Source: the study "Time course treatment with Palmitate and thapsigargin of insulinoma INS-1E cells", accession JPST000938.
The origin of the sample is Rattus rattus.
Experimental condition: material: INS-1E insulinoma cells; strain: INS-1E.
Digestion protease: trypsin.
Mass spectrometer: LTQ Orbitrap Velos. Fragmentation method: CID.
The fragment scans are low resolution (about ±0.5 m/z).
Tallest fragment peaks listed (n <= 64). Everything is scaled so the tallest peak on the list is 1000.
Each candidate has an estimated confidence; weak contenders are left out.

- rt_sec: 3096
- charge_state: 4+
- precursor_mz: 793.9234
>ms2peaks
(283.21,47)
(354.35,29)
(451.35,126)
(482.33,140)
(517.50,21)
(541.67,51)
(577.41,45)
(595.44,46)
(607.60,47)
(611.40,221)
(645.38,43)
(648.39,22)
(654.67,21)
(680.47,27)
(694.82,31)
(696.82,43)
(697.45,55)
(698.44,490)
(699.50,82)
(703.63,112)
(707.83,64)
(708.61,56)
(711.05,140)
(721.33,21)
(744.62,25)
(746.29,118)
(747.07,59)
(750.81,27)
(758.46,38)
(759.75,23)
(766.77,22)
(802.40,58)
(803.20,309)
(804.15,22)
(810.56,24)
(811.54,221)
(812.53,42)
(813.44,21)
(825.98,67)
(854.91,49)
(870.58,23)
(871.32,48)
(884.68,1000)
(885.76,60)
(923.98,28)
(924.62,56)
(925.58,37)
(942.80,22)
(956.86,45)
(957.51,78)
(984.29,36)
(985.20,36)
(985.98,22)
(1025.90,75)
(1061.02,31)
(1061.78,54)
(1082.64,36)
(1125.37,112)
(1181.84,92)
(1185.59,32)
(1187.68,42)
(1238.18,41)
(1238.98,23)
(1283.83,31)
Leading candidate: [iTRAQ8plex]-EVDRYDAPGIALYPGQAQLLSC[Carbamidomethyl]K[iTRAQ8plex], probability 99%
Share of listed intensity explained: 62% | Protein: Proton-activated chloride channel (Pacc1, Q66H28) | Position in protein: 107-129 | Order taken from the database: E1-D3, R4-D6, A7-I10, P14-Q18
Ions assigned: 884.68 -> b13++, 698.44 -> y3, 803.20 -> b12++, 611.40 -> y2, 811.54 -> y4, 711.05 -> b10++, 451.35 -> y1, 746.29 -> b11++, 1125.37 -> b18++, 703.63 -> y10++, 1181.84 -> b19++, 699.50 -> y3 13C, 812.53 -> y4 13C, 1238.18 -> b20++, 1082.64 -> b6, 680.47 -> y3-H2O, 648.39 -> b3